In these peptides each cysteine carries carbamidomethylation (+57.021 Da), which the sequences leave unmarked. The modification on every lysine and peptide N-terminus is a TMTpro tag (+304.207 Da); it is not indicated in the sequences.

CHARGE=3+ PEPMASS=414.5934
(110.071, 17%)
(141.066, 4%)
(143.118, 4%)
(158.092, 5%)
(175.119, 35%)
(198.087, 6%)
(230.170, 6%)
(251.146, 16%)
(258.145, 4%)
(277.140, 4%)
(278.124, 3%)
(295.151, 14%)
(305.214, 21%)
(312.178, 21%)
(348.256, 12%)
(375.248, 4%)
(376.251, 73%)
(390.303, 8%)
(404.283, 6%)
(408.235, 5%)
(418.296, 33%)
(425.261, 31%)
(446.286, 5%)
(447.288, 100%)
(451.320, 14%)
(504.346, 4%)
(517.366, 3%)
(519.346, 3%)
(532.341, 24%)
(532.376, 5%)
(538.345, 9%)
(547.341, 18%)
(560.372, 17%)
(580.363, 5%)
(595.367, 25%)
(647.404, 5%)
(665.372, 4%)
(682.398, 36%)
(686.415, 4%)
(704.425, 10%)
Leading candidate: AALSGLLHR
Chance of being right: 0.99
Calculated monoisotopic mass: 1240.7576 Da; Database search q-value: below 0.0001; Protein: Trifunctional enzyme subunit beta, mitochondrial (Hadhb, Q99JY0)
Fragment annotation:
mz,ion
175.119,y1
312.178,y2
425.261,y3
538.345,y4
595.367,y5
682.398,y6
376.251,b1
447.288,b2
560.372,b3
647.404,b4
704.425,b5
158.092,y1-17
295.151,y2-17
408.235,y3-17
665.372,y6-17
686.415,b5-18
348.256,a1
532.376,a3
258.145,internal-LSG
110.071,imm(H)
305.214,tag ion

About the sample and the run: Sample origin: Mus musculus. The sample: material: chondrocytes; extract: total protein (unenriched); fraction: 05. The protein sample was treated with trypsin for digestion. Acquired on Orbitrap Fusion Lumos.